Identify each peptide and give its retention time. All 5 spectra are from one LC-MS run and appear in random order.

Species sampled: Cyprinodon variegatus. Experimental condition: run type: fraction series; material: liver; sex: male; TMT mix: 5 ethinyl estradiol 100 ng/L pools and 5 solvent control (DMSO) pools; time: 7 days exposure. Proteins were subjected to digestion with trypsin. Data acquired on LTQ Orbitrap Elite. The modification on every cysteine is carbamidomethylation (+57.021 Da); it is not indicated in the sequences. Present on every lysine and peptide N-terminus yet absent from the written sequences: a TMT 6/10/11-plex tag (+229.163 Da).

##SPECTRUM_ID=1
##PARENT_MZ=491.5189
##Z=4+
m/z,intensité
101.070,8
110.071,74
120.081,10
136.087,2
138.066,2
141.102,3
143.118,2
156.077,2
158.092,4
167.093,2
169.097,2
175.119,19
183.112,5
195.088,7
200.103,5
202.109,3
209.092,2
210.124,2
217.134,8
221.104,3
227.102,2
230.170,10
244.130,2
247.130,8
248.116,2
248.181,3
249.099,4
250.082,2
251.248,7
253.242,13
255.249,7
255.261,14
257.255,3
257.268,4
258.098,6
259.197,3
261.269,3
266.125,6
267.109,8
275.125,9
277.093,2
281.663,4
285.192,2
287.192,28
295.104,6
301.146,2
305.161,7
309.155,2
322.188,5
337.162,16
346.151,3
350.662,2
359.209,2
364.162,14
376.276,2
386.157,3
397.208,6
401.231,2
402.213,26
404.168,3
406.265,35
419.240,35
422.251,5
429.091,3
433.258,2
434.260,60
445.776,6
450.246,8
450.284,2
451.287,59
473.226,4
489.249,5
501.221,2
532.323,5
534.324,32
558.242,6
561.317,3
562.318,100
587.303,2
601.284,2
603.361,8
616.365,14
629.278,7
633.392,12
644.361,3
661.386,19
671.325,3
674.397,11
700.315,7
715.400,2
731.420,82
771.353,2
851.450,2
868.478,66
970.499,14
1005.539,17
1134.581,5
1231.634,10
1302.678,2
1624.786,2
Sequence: GFQVAPEHHGAAIPFR
Confidence: very strong, 99%
Other candidates: none in contention
Annotation: 101.070 [imm. Q], 110.071 [imm. H], 120.081 [imm. F], 141.102 [int AP-CO], 158.092 [y1-NH3], 167.093 [int HG-CO], 169.097 [int AP], 175.119 [y1], 195.088 [int HG], 200.103 [int GAA], 209.092 [int PE-H2O], 210.124 [y3²⁺], 227.102 [int PE], 230.170 [tag ion], 247.130 [int HH-CO], 249.099 [int EH-H2O], 259.197 [a1], 266.125 [int HGA], 267.109 [int EH], 275.125 [int HH], 287.192 [b1], 305.161 [y2-NH3], 322.188 [y2], 337.162 [int HGAA], 346.151 [int PEH-H2O], 364.162 [int PEH], 386.157 [int EHH-H2O], 397.208 [int VAPE], 401.231 [y3-H2O], 402.213 [y3-NH3], 404.168 [int EHH], 406.265 [a2], 419.240 [y3], 434.260 [b2], 501.221 [int PEHH], 532.323 [y4], 534.324 [a3], 558.242 [int PEHHG], 562.318 [b3], 603.361 [y5], 629.278 [int PEHHGA], 633.392 [a4], 644.361 [b4-NH3], 661.386 [b4], 674.397 [y6], 715.400 [b5-NH3], 731.420 [y7], 851.450 [y8-NH3], 868.478 [y8], 1005.539 [y9], 1134.581 [y10], 1231.634 [y11], 1302.678 [y12]
Elution time: 84.2 minutes

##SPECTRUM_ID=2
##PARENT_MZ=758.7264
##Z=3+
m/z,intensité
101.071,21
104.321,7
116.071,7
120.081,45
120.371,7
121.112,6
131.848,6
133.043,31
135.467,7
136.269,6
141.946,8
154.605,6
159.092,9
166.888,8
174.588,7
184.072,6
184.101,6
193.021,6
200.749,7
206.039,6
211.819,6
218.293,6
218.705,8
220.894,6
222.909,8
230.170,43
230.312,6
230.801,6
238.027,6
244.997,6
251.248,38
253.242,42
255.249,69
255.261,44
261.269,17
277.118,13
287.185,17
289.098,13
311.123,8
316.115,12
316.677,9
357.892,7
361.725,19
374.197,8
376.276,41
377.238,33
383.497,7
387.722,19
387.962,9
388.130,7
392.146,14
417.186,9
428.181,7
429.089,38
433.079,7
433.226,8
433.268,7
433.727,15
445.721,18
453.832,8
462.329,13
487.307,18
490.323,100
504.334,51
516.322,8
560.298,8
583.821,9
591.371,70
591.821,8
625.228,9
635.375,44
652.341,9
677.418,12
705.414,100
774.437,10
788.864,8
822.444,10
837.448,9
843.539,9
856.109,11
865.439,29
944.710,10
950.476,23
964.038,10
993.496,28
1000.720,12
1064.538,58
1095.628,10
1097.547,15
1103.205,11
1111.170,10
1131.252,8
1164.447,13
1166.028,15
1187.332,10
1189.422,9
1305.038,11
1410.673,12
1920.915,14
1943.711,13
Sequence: FITNCQALFEDAMQK
Confidence: very strong, 99%
Other candidates: none in contention
Annotation: 101.071 [imm. Q], 120.081 [imm. F], 133.043 [imm. C(cam)], 230.170 [tag ion], 316.115 [int EDA], 376.276 [y1], 377.238 [b1], 392.146 [int FED], 462.329 [a2], 487.307 [y2-NH3], 490.323 [b2], 504.334 [y2], 591.371 [b3], 635.375 [y3], 677.418 [a4], 705.414 [b4], 837.448 [a5], 865.439 [b5], 950.476 [y6], 993.496 [b6], 1064.538 [b7], 1097.547 [y7]
Elution time: 160.2 minutes

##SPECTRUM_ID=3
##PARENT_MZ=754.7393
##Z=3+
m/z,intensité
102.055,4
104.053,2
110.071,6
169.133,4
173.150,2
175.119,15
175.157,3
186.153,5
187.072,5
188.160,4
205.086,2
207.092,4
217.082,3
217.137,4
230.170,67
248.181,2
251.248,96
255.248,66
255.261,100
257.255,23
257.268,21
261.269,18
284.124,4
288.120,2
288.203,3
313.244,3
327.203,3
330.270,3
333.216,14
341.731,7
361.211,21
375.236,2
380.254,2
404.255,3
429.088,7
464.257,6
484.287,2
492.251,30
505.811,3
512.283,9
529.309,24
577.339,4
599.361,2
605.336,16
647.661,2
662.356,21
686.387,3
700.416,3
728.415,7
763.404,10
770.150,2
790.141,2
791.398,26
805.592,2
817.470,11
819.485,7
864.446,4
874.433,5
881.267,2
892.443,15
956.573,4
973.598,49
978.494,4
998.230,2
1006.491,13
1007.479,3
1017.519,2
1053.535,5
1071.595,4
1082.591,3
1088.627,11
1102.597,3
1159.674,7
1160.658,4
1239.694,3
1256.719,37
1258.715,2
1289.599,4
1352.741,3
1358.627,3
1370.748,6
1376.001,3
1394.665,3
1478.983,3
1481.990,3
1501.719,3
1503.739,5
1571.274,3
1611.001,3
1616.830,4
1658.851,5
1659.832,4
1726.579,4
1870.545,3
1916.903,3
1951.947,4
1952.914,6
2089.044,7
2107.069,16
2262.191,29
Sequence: MMLGETNPADSKPGSIR
Confidence: very strong, 99%
Other candidates: none in contention
Annotation: 102.055 [imm. E], 104.053 [imm. M], 175.119 [y1], 230.170 [tag ion], 284.124 [int PAD], 288.120 [int GET], 288.203 [y2], 333.216 [a1], 361.211 [b1], 375.236 [y3], 464.257 [a2], 492.251 [b2], 512.283 [y5-NH3], 529.309 [y5], 577.339 [a3], 605.336 [b3], 662.356 [b4], 728.415 [int PADSK], 763.404 [a5], 791.398 [b5], 864.446 [a6], 874.433 [b6-H2O], 892.443 [b6], 956.573 [y7-NH3], 973.598 [y7], 978.494 [a7], 1006.491 [b7], 1071.595 [y8-NH3], 1088.627 [y8], 1239.694 [y10-NH3], 1256.719 [y10], 1289.599 [b10], 1352.741 [y11-H2O], 1358.627 [b11-H2O], 1370.748 [y11], 2262.191 [prec]
Elution time: 98.3 minutes

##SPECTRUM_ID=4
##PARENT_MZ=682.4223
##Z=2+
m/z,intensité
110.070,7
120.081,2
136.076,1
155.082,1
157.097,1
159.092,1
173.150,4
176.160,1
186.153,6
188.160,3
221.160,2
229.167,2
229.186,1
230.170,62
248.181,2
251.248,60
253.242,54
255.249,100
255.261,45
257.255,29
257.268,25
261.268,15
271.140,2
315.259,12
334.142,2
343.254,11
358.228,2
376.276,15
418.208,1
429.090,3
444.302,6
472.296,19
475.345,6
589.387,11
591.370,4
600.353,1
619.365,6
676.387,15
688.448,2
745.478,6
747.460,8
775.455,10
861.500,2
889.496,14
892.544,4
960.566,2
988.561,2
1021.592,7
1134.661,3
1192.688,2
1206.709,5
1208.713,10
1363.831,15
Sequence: IEFGVNVK
Confidence: very strong, 99%
Other candidates: none in contention
Annotation: 120.081 [imm. F], 230.170 [tag ion], 271.140 [int GVN], 315.259 [a1], 334.142 [int EFG], 343.254 [b1], 376.276 [y1], 418.208 [int FGVN], 444.302 [a2], 472.296 [b2], 475.345 [y2], 589.387 [y3], 591.370 [a3], 619.365 [b3], 676.387 [b4], 688.448 [y4], 745.478 [y5], 747.460 [a5], 775.455 [b5], 861.500 [a6], 889.496 [b6], 892.544 [y6], 960.566 [a7], 988.561 [b7], 1021.592 [y7], 1363.831 [prec]
Elution time: 118.9 minutes

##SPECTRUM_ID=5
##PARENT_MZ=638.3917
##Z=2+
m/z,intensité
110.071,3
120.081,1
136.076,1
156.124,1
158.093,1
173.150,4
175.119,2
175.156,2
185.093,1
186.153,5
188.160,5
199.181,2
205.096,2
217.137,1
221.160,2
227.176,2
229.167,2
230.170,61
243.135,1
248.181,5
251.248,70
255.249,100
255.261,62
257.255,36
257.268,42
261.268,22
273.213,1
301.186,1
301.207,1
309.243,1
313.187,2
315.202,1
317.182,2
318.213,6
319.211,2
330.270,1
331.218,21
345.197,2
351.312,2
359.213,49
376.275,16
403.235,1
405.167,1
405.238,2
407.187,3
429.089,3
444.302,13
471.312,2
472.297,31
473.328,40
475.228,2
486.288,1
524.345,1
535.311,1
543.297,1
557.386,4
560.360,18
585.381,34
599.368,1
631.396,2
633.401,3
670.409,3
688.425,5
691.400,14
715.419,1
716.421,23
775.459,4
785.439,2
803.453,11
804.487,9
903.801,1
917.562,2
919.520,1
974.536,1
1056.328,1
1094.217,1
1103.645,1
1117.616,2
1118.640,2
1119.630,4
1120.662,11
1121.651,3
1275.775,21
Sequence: EILMSPK
Confidence: very strong, 99%
Other candidates: none in contention
Annotation: 230.170 [tag ion], 331.218 [a1], 359.213 [b1], 376.275 [y1], 444.302 [a2], 472.297 [b2], 473.328 [y2], 557.386 [a3], 560.360 [y3], 585.381 [b3], 688.425 [a4], 691.400 [y4], 716.421 [b4], 775.459 [a5], 785.439 [b5-H2O], 803.453 [b5], 804.487 [y5], 917.562 [y6], 1275.775 [prec]
Elution time: 101.5 minutes